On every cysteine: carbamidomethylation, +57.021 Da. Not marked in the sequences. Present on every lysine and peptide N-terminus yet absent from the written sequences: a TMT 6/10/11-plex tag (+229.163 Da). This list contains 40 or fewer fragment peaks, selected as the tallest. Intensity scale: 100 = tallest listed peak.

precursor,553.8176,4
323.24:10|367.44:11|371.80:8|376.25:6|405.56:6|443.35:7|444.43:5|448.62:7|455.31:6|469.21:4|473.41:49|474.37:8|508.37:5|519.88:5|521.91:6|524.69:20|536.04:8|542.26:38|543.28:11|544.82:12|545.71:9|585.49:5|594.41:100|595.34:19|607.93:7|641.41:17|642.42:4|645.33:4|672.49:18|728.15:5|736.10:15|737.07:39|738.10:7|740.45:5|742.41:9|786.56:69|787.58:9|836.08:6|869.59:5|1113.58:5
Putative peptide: VNVVVEEDKPHYGLR 99%
Mods: only the fixed ones
Chemical formula: C94[13C]8H164N24[15N]2O28
Mass error: -0.2 ppm
Intensity explained: 53%
Backbone bonds with an ion: 10 of 14
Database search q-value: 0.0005
From protein: Cancer/testis antigen 55 (CT55, Q8WUE5)
Species: Homo sapiens
Neutral mass: 2211.241 Da
Residues the ladder does not order: V1-N2, Y12-R15
Assignments: y(5)(2+) = 323.24; y(7)(3+) = 367.44; y(6)(2+) = 371.80; b(2) = 443.35; y(4) = 508.37; y(11)(3+) = 524.69; b(3) = 542.26; b(3) 13C = 543.28; y(8)(2+) = 607.93; b(4) = 641.41; b(4) 13C = 642.42; y(5) = 645.33; y(9)(2+) = 672.49; b(9)(2+) = 736.10; y(10)(2+) = 737.07; b(5) = 740.45; y(6) = 742.41; y(11)(2+) = 786.56; y(12)(2+) = 836.08; b(6) = 869.59; b(8) = 1113.58

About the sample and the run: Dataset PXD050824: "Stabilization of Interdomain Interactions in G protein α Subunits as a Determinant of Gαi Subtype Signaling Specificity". Species sampled: Homo sapiens. The sample was digested using trypsin. Precursors were fragmented using CID; instrument: Orbitrap Fusion. Fragment tolerance: 0.5 m/z.